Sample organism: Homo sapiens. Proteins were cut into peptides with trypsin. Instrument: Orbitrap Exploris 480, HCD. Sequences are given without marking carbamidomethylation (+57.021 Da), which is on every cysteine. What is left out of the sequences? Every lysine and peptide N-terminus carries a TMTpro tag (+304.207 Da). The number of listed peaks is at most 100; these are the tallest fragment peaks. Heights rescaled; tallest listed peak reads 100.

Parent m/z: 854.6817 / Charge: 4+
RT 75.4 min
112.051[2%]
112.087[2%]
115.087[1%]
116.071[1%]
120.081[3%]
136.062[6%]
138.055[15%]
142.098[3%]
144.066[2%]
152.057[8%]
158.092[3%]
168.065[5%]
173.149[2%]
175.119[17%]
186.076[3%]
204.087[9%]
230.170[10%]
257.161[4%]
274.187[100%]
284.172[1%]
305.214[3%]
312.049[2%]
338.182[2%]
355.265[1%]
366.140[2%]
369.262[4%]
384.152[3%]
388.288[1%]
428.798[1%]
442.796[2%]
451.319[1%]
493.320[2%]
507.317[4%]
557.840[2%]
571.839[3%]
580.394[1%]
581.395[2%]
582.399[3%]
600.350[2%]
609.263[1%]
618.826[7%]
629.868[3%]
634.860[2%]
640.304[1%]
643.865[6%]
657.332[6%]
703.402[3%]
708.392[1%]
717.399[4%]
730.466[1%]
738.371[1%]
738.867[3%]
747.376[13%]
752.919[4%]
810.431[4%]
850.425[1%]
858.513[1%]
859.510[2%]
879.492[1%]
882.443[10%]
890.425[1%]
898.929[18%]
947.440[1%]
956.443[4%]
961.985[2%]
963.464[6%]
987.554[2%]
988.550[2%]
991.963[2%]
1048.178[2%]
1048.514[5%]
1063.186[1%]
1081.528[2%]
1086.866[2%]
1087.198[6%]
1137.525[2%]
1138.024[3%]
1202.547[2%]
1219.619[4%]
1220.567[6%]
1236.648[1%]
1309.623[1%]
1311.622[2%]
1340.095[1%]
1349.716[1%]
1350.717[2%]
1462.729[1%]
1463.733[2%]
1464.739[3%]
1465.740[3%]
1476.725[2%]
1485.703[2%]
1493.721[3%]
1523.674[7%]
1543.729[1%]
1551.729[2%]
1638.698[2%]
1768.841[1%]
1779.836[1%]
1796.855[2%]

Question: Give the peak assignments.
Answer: 175.119 -> y1 | 274.187 -> y2 | 657.332 -> y7 | 882.443 -> y9 | 1236.648 -> y12 | 618.826 -> y12^2+ | 747.376 -> y14^2+ | 1796.855 -> y17 | 898.929 -> y17^2+ | 956.443 -> y18^2+ | 991.963 -> y19^2+ | 1137.525 -> y22^2+ | 1340.095 -> y25^2+ | 369.262 -> b1^2+ | 442.796 -> b2^2+ | 507.317 -> b3^2+ | 571.839 -> b4^2+ | 600.350 -> b5^2+ | 643.865 -> b6^2+ | 717.399 -> b7^2+ | 752.919 -> b8^2+ | 810.431 -> b9^2+ | 961.985 -> b12^2+ | 1048.178 -> b24^3+ | 158.092 -> y1-NH3 | 257.161 -> y2-NH3 | 640.304 -> y7-NH3 | 1219.619 -> y12-NH3 | 1476.725 -> y14-NH3 | 738.371 -> y14-H2O^2+ | 738.867 -> y14-NH3^2+ | 1779.836 -> y17-NH3 | 890.425 -> y17-NH3^2+ | 947.440 -> y18-H2O^2+ | 634.860 -> b6-H2O^2+ | 708.392 -> b7-H2O^2+ | 1081.528 -> b14-H2O^2+ | 850.425 -> p-NH3^4+ | 384.152 -> internal-PGGGD | 112.087 -> Imm-R-NH3 | 120.081 -> Imm-F | 305.214 -> cleaved tag | 1048.514 -> b24^3+ isotope | 1138.024 -> y22^2+ isotope

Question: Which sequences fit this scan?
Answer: KFEEGSFAN[Deamidated]STDQEPTRPQPGGGDVR (99%)

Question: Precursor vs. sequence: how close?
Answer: The expected m/z is 854.6807, making the error +1.2 ppm.

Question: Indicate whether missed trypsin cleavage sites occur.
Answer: Cleavage did not occur after K1; the total is 1.